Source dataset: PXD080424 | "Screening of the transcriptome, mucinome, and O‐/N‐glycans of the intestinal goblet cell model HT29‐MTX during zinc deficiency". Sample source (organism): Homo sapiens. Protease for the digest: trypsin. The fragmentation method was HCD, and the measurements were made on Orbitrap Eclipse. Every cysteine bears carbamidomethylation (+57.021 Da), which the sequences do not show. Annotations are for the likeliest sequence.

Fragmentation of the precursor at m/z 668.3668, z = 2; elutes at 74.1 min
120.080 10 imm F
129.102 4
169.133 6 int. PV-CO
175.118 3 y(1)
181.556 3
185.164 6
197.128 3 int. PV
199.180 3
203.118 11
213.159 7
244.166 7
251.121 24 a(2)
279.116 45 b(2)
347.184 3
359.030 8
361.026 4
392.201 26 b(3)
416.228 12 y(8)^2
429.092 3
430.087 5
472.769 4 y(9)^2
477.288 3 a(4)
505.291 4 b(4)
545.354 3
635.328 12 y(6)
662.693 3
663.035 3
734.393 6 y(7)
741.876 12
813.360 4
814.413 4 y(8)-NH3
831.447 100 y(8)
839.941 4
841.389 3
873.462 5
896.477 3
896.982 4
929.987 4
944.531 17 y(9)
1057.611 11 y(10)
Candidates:
1) FMILPVGAANFR: confident, 99%
Chemical formula: C63H98N16O14S | Calculated monoisotopic mass: 1334.7169 Da | Error: +1.6 ppm | Bonds covered: 6 of 11 | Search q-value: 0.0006 | Protein's organism: Homo sapiens | Precursor neutral mass: 1334.719 Da | Cleavage: one end was not made by the enzyme | Residues whose order the peaks leave open: F1-M2, G7-F11